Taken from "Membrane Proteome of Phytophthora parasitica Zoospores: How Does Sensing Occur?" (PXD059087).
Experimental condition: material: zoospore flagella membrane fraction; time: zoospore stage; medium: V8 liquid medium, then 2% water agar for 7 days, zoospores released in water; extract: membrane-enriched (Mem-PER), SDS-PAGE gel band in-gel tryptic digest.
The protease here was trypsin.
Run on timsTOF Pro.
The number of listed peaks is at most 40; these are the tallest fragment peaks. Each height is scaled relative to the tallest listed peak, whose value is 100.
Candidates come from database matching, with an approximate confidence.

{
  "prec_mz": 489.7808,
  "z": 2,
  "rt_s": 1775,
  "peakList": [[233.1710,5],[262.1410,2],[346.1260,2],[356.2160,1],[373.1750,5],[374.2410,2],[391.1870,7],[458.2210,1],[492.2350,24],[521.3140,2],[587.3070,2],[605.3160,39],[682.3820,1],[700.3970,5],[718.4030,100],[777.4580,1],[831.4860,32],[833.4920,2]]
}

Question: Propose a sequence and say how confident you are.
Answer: FLLLTEDK
Confidence in the match: 0.99

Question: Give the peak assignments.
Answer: 262.1410 y2+; 346.1260 TED internal; 373.1750 y3-H2O+; 374.2410 b3+; 391.1870 y3+; 492.2350 y4+; 587.3070 y5-H2O+; 605.3160 y5+; 700.3970 y6-H2O+; 718.4030 y6+; 831.4860 y7+